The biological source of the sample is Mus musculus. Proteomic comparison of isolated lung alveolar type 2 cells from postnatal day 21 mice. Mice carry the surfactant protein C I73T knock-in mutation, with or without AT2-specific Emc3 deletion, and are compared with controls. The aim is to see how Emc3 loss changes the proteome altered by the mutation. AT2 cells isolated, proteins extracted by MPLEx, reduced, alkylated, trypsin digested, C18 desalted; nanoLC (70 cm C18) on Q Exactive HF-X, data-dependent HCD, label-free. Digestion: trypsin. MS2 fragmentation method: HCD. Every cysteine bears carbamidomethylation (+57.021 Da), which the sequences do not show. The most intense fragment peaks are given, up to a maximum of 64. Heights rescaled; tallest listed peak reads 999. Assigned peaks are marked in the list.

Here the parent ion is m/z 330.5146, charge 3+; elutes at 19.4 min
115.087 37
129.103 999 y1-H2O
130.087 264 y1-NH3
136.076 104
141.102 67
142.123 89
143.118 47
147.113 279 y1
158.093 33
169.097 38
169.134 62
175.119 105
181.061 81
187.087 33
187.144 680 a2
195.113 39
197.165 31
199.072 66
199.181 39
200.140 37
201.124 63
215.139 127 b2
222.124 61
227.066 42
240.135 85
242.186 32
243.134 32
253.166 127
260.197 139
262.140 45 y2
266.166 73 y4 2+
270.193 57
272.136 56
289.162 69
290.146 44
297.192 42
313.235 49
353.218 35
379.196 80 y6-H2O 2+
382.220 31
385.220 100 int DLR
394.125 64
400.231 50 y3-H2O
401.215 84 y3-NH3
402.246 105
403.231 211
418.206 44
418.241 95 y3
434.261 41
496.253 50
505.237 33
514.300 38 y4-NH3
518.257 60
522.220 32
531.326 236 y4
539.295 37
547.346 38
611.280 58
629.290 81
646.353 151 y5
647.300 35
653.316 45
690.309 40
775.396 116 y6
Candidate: TIEDLRDK
Confidence in the match: 99%
Chemical formula: C41H72N12O16
Monoisotopic mass: 988.5189 Da
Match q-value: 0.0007
Protein's organism: Mus musculus
Order not shown by the fragments: T1-I2